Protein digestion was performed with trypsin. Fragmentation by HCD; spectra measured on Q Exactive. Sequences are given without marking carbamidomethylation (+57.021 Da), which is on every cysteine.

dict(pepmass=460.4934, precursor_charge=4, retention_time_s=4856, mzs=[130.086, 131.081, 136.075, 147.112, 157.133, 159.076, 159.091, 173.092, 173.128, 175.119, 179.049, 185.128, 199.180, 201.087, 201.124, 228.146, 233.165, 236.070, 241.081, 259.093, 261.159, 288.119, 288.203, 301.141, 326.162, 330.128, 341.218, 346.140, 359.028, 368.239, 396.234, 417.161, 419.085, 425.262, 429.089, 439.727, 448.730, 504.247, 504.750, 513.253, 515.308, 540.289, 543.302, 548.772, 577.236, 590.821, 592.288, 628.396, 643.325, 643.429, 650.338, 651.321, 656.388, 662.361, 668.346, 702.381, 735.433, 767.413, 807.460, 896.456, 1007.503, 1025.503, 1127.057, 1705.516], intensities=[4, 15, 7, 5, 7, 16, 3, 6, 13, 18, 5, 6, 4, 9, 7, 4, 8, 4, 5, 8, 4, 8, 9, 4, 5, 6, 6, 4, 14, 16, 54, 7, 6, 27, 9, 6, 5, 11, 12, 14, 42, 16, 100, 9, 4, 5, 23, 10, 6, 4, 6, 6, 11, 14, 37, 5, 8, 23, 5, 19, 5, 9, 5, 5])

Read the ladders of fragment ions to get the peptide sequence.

The precursor at m/z 460.4934 with charge 4+ has a neutral mass of 1837.944 Da.

y-ion ladder, read starting at the C-terminus, from H2O plus a proton (19.018):
y1 175.119: +156.101 = R
y2 288.203: +113.084 = L/I
y3 425.262: +137.059 = H
y4 540.289: +115.027 = D
y5 668.346: +128.057 = Q
y6 767.413: +99.067 = V
y7 896.456: +129.043 = E
y8 1025.503: +129.047 = E
End of the y ladder to MH+: 813.45 = an unresolved gap

b ions in order from the N-terminus, measured from a proton (1.007):
b2 228.146: +227.139 = a gap (could be A + R, or L/I + N, or Q + V, in either order)
b4 396.234: +168.088 = a gap (could be A + P, in either order)
b5 543.302: +147.068 = F
b6 656.388: +113.086 = L/I

From b 656.388, y 1025.503 and the neutral mass: 158.07 = a gap (could be A + S, or G + T, in either order)

These steps get as far as {227.139}{168.088}FL{158.07}EEVQDHLR, leaving the gaps open. Any L could be I.

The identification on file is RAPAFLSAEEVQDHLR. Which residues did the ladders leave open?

RA accounts for the 227.139 gap (calc. 227.138).
PA accounts for the 168.088 gap (calc. 168.090).
SA accounts for the 158.07 gap (calc. 158.069).
Calculated mass 1837.943 Da; observed 1837.944 Da.

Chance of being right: 99%
Annotated peaks: 543.302 (b5) | 396.234 (b4) | 515.308 (a5) | 668.346 (y5) | 425.262 (y3) | 767.413 (y6) | 592.288 (y10 2+) | 896.456 (y7) | 175.119 (y1) | 368.239 (a4) | 159.076 (SA internal) | 540.289 (y4) | 131.081 (SA-CO internal) | 513.253 (y8 2+) | 173.128 (LS-CO internal) | 504.750 (y8-H2O 2+ isotope) | 504.247 (y8-H2O 2+) | 656.388 (b6) | 628.396 (a6) | 1025.503 (y8) | 288.203 (y2) | 201.087 (AE internal) | 548.772 (y9 2+) | 233.165 (FL-CO internal) | 288.119 (SAE internal) | 259.093 (EE internal) | 417.161 (SAEE internal) | 201.124 (LS internal) | 330.128 (AEE internal) | 439.727 (y7-H2O 2+) | 651.321 (y5-NH3) | 650.338 (b12 2+) | 173.092 (AE-CO internal) | 326.162 (y5-NH3 2+) | 448.730 (y7 2+) | 241.081 (EE-H2O internal) | 261.159 (FL internal) | 228.146 (b2)